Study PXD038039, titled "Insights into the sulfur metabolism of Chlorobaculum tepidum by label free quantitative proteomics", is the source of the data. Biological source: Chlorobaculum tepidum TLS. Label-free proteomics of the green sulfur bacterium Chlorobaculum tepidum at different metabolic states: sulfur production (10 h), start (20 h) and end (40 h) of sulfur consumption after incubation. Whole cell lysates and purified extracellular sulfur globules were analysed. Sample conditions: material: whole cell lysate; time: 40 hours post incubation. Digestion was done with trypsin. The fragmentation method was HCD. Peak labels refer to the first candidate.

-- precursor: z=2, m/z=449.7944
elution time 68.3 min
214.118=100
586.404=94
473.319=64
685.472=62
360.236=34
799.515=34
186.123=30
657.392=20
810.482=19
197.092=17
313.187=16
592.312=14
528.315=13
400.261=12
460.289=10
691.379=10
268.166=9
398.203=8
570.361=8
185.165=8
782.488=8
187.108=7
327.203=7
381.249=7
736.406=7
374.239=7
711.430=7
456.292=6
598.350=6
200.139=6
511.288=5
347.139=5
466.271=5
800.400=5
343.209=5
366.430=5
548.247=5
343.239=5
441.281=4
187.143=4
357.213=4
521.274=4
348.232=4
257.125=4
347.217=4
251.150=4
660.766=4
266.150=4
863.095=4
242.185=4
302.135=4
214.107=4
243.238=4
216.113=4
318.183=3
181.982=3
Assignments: 360.236 is y3, 473.319 is y4, 586.404 is y5, 685.472 is y6, 343.239 is y6²⁺, 799.515 is y7, 400.261 is y7²⁺, 214.118 is b2, 313.187 is b3, 343.209 is y3-NH3, 456.292 is y4-NH3, 782.488 is y7-NH3, 197.092 is b2-NH3, 186.123 is a2, 441.281 is precursor-NH3²⁺, 327.203 is internal NVL
Proposed peptide: VNVLLGKR (secure)
Modified residues: none
Molecular formula: C40H75N13O10
Theoretical neutral mass: 897.5760 Da
Protein match: Porin domain-containing protein (CT0893, Q8KE01)
Residues: 140-147
Taxon: Chlorobaculum tepidum
Residues whose order the peaks leave open: G6-R8